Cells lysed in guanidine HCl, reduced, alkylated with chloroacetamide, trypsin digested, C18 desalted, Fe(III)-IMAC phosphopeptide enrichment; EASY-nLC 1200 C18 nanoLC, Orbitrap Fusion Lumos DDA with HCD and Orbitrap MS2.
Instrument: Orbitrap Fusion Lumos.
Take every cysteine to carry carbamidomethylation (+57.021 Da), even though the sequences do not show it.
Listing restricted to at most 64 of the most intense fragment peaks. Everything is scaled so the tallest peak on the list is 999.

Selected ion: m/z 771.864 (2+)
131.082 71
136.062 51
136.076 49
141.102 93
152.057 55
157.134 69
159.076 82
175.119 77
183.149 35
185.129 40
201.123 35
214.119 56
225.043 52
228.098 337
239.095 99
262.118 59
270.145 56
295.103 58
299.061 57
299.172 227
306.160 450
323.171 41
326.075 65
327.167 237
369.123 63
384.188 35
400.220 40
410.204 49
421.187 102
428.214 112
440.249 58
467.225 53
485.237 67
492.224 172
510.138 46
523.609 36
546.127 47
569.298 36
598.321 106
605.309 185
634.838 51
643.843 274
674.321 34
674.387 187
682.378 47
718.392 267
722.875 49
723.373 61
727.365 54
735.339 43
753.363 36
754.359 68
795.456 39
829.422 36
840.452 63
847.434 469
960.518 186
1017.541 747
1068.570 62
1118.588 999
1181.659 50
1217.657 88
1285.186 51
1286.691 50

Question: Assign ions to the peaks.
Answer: y1 +R = 175.119 | y2 +M = 306.160 | y3 +D = 421.187 | y4 +A = 492.224 | y5 +L = 605.309 | y6 +L = 718.392 | y7 +E = 847.434 | y8 +L = 960.518 | y9 +G = 1017.541 | y10 +T = 1118.588 | y11 +V = 1217.657 | b2 +SA = 159.076 | b3 +S(+79.97) = 326.075 | y7-H2O = 829.422 | y12-H3PO4 2+ = 643.843 | b3-H3PO4 = 228.098 | b4-H3PO4 = 327.167 | b5-H3PO4 = 428.214 | b6-H3PO4 = 485.237 | b7-H3PO4 = 598.321 | b8-H3PO4 = 727.365 | b9-H3PO4 = 840.452 | a2 = 131.082 | parent-H3PO4 2+ = 722.875 | internal LA-CO = 157.134 | internal LA = 185.129 | internal VT = 201.123 | parent-H3PO4 2+ 13C = 723.373

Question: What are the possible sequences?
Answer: SAS(+79.97)VTGLELLADMR (high, 98%)